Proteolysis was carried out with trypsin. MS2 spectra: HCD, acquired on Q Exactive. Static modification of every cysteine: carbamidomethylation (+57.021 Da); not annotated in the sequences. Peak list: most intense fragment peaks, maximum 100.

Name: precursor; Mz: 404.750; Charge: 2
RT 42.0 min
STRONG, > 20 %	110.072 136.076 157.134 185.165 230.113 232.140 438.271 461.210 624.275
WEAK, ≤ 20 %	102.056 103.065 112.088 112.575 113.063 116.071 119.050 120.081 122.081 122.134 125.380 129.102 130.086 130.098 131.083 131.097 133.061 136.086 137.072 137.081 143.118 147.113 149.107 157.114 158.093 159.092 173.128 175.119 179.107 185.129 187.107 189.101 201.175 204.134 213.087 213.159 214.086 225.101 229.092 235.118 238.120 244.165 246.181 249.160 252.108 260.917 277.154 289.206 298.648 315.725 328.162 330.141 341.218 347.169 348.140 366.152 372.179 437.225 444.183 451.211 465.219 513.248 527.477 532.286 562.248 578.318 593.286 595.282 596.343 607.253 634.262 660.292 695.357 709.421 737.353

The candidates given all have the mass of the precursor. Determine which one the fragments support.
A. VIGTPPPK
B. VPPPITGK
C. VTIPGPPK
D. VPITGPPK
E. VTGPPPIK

Candidate A, VIGTPPPK. How many b and y ions does each candidate match? 7 for A, 3 for B, 4 for C, 4 for D and 2 for E.

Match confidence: confident, 99%
Ions assigned: {"129.102": "y1-H2O", "130.086": "y1-NH3", "147.113": "y1", "185.165": "a2", "213.159": "b2", "244.165": "y2", "341.218": "y3", "438.271": "y4", "596.343": "y6", "709.421": "y7"}